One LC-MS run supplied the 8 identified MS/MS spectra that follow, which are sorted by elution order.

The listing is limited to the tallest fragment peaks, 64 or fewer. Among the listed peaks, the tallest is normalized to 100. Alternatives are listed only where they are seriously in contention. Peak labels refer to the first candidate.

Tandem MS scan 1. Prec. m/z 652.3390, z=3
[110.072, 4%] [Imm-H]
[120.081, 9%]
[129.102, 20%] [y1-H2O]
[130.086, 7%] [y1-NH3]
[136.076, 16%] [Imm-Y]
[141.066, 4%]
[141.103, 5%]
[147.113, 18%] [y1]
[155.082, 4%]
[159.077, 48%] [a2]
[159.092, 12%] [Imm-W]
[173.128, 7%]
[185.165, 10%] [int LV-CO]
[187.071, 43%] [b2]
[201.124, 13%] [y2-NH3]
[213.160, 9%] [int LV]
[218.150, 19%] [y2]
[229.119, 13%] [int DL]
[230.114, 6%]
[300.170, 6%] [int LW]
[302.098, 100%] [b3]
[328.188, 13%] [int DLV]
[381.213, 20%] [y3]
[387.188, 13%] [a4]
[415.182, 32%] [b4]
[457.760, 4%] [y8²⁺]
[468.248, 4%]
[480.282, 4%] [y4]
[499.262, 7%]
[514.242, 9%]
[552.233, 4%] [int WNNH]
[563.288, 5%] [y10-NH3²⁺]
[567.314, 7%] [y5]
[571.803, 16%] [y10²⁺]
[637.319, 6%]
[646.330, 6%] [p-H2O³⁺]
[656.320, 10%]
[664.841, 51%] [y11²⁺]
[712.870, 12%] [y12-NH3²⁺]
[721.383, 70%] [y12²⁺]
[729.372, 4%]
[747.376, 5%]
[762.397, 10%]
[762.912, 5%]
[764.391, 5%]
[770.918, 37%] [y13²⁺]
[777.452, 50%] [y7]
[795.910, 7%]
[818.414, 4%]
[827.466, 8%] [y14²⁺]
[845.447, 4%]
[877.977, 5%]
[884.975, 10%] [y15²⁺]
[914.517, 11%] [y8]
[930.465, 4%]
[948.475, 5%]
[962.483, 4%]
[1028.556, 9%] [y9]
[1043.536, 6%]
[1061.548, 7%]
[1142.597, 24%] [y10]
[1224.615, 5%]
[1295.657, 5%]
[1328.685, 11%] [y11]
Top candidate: DADLVLWNNHPLSVYAK
Confidence: 99%
Other possibilities: none found
Calculated mass: 1953.9949 Da
Matched intensity: 83%
Taxon: Cellulophaga lytica
Neutral mass: 1953.995 Da

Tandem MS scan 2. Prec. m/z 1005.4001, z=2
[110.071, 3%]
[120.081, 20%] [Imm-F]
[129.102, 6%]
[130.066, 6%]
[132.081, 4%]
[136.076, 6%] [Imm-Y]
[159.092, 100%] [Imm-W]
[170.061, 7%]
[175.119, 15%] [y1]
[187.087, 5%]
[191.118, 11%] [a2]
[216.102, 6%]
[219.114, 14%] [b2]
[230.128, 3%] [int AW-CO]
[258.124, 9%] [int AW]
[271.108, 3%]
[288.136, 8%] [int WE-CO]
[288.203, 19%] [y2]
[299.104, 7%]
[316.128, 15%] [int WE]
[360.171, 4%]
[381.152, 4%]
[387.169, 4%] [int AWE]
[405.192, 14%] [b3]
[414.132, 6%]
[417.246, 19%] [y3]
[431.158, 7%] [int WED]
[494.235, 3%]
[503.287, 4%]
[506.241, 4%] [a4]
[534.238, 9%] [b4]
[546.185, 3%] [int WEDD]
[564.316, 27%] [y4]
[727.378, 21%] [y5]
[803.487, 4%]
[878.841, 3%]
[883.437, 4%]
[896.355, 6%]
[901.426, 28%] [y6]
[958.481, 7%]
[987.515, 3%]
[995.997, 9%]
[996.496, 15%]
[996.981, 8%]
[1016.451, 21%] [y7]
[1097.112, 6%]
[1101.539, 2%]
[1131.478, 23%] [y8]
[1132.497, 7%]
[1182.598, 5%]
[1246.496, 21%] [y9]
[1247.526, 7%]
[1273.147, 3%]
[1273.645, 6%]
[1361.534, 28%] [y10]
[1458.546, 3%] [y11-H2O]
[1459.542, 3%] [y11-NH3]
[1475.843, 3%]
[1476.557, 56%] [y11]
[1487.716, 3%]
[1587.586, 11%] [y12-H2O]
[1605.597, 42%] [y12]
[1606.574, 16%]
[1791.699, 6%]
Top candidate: FAWEDDDDDC[+71.0371]YFELR
Confidence: 90%
Other possibilities: none found
Taxon: Cellulophaga lytica
Neutral mass: 2008.786 Da

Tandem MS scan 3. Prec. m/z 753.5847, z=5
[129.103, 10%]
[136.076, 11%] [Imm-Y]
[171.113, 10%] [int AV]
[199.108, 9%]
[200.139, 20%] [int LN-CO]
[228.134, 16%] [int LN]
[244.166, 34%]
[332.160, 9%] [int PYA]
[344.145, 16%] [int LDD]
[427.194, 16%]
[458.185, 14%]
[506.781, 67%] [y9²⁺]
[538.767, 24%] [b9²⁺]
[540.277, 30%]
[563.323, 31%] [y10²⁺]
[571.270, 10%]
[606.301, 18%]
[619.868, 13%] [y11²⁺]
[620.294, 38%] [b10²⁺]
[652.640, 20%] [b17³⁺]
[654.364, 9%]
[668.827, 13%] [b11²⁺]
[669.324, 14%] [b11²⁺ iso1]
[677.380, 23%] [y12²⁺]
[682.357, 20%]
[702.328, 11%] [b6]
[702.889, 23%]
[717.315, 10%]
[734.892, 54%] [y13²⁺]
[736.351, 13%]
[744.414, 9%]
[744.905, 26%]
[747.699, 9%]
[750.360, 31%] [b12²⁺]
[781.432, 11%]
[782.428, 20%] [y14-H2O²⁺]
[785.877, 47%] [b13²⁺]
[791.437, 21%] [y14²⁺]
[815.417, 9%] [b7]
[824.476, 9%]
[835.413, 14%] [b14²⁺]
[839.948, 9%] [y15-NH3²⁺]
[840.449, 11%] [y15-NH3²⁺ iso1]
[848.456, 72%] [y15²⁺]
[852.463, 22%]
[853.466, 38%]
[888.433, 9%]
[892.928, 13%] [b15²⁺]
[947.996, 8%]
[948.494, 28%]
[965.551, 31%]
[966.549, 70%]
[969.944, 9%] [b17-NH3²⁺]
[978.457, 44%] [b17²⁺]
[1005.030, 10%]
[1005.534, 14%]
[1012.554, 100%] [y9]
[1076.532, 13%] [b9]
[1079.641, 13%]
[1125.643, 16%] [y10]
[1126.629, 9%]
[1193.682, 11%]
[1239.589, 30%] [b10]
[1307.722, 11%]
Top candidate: ALNHEHIFNYPYAVDNGINLDDILPGLQKEANR
Confidence: 99%
Other possibilities: none found
Calculated mass: 3762.8754 Da
Matched intensity: 61%
Taxon: Cellulophaga lytica
Neutral mass: 3762.887 Da
Looks chimeric with: TPNNILAVFYQPK (2+), giving 199.108 [b2], 244.166 [y2], 427.194 [b4], 540.277 [b5], 682.357 [y5], 852.463 [y7], 965.551 [y8]

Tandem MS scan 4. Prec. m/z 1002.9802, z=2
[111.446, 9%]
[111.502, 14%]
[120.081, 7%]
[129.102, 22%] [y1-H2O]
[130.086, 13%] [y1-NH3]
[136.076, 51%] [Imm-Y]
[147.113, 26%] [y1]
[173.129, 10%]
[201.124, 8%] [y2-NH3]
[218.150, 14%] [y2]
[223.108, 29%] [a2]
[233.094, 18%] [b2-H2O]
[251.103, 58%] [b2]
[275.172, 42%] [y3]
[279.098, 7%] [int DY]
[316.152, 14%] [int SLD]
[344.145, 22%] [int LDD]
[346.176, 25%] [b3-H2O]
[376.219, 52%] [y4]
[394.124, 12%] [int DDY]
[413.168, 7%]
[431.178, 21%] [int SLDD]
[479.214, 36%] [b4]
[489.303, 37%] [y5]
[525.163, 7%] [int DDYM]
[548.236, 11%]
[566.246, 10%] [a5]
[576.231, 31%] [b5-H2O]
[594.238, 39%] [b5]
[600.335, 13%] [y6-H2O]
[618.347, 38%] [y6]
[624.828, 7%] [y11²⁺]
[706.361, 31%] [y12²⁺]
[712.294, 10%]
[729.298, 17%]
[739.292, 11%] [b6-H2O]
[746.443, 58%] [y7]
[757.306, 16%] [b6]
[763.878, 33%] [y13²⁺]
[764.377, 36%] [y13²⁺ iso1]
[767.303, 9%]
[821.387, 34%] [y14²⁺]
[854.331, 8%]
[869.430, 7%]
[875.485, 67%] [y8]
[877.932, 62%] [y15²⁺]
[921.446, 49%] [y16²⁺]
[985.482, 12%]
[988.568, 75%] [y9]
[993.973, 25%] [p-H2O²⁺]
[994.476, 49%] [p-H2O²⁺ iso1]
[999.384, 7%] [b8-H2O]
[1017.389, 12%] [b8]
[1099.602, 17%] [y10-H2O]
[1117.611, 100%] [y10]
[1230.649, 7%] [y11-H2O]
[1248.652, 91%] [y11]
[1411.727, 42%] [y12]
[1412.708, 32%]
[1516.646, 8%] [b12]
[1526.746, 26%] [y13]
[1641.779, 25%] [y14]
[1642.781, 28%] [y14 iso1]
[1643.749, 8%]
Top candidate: YSLDDYMELEKELTGAK
Confidence: 99%
Other possibilities: none found
Calculated mass: 2003.9398 Da
Matched intensity: 91%
Taxon: Cellulophaga lytica
Neutral mass: 2003.946 Da

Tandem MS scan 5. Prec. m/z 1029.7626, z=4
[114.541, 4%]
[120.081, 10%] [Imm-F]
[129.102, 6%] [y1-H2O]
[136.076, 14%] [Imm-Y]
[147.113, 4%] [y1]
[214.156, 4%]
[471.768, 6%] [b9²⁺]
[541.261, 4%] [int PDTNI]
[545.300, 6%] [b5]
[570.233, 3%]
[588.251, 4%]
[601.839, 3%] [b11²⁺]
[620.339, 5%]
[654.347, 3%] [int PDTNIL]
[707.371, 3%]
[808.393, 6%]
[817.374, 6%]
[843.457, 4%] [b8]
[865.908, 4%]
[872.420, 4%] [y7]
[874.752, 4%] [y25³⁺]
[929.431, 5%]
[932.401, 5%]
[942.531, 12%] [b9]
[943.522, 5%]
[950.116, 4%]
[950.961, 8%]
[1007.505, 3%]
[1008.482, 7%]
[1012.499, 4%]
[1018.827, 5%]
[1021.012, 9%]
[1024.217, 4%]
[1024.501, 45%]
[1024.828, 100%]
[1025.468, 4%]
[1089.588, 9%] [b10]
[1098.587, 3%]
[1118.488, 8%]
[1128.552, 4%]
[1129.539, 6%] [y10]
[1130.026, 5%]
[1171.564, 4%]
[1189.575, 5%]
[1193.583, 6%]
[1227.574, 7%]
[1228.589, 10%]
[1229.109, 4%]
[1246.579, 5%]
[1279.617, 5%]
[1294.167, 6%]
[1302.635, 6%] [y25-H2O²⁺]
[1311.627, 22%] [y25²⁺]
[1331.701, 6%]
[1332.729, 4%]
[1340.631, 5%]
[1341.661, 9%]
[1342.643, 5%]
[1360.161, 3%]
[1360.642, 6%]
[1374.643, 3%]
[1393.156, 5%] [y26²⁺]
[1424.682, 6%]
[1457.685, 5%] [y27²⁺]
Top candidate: TSLDKLANVFIEYPDTNILVVGHTDSSGAADYNM[Oxidation]TLSK
Confidence: 90%
Other possibilities: none found
Calculated mass: 4115.0045 Da
Matched intensity: 27%
Taxon: Cellulophaga lytica
Neutral mass: 4115.021 Da
Looks chimeric with: QLEDFAKELDGIDQLQKWDGAYYSEK (3+), giving 817.374 [y7], 932.401 [y8], 1118.488 [y9], 1189.575 [b10], 1246.579 [y10], 1374.643 [y11]

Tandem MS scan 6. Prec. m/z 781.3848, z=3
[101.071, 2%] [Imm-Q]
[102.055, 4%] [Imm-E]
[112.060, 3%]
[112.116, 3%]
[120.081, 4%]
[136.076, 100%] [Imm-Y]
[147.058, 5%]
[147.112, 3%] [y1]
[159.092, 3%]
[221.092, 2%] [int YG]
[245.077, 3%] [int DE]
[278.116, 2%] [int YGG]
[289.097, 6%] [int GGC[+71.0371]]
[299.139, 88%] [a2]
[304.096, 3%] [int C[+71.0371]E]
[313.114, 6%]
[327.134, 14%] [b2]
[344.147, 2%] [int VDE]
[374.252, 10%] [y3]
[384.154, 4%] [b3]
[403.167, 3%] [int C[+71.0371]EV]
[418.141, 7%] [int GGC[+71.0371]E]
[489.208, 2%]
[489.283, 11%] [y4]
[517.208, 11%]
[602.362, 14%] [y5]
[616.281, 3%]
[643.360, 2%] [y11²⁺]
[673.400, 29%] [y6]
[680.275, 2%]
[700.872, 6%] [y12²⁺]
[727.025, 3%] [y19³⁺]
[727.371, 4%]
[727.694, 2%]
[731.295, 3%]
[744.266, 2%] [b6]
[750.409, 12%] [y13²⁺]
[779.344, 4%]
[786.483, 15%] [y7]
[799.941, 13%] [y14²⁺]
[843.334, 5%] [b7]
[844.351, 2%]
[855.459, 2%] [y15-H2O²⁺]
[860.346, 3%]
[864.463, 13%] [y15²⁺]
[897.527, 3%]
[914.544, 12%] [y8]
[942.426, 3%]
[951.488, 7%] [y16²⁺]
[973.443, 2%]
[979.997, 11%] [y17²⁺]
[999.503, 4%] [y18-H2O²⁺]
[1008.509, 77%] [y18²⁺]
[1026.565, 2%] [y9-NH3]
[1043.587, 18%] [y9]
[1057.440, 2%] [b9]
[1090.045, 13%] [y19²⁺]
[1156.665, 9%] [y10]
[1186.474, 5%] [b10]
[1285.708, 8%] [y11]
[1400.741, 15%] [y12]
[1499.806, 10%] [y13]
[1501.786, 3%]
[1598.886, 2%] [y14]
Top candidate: YYGGC[+71.0371]EVVDEIEQLAIDRAK
Confidence: 90%
Other possibilities: none found
Taxon: Cellulophaga lytica
Neutral mass: 2341.133 Da

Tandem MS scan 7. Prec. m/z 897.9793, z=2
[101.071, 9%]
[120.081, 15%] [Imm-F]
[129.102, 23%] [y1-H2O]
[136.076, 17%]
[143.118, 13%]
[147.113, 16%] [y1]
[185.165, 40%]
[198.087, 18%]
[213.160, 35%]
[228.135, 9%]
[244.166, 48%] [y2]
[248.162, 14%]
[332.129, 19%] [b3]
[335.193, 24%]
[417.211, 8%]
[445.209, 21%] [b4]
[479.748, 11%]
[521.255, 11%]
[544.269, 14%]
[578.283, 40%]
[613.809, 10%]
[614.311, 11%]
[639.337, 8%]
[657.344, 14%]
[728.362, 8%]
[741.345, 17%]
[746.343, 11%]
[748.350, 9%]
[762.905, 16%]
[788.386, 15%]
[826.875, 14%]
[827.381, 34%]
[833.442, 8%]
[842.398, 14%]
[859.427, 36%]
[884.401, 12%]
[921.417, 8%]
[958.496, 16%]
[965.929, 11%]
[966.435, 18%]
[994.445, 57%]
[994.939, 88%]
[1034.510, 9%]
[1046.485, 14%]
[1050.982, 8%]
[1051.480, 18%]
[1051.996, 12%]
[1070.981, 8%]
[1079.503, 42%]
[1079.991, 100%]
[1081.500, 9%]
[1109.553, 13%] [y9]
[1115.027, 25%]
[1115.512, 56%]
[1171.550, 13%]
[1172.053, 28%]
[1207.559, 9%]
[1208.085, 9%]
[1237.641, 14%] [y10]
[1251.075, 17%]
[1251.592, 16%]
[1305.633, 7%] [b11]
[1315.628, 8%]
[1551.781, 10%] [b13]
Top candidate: MEALIKFVEDEFVPK
Confidence: 90%
Other possibilities: none found
Calculated mass: 1793.9274 Da
Matched intensity: 15%
Taxon: Cellulophaga lytica
Neutral mass: 1793.944 Da
Looks chimeric with: VLESDLMAVQSALAGIGYDTGRYEGFTYGGESTK (4+), giving 213.160 [b2], 248.162 [y2], 335.193 [y3], 521.255 [y5], 657.344 [b6], 741.345 [y7], 788.386 [b7], 859.427 [b8], 958.496 [b9], 1046.485 [y10]

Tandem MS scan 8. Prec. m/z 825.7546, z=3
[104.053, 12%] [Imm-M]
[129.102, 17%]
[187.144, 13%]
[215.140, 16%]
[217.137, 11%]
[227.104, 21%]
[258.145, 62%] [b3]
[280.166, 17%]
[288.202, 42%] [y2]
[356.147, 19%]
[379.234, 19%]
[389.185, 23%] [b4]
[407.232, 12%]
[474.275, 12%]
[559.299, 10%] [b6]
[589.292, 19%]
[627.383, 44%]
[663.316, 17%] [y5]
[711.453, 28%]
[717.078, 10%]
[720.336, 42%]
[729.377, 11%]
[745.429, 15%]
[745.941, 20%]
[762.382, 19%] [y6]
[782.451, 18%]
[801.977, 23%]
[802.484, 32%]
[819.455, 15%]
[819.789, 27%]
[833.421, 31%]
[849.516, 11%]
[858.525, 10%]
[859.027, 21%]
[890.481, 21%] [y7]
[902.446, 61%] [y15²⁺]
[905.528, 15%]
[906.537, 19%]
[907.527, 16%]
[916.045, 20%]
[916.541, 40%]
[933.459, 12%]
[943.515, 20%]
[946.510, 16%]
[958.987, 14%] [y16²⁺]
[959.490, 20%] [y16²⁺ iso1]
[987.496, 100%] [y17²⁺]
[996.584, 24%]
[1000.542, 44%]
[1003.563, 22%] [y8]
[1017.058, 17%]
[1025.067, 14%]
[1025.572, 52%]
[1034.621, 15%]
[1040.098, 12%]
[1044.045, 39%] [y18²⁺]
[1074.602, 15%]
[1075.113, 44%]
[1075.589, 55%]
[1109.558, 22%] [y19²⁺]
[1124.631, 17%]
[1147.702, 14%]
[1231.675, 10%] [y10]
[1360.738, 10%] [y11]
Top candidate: SGIMLGLGEQEEEVIKVMEDLR
Confidence: 99%
Other possibilities: none found
Calculated mass: 2474.2397 Da
Matched intensity: 33%
Taxon: Cellulophaga lytica
Neutral mass: 2474.242 Da

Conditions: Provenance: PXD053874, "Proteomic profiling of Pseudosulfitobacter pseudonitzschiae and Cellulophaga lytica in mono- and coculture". Species listed for the study: Cellulophaga lytica and Pseudosulfitobacter pseudonitzschiae. The proteins underwent trypsin digestion. Instrument = Orbitrap Exploris 480; fragmentation = HCD.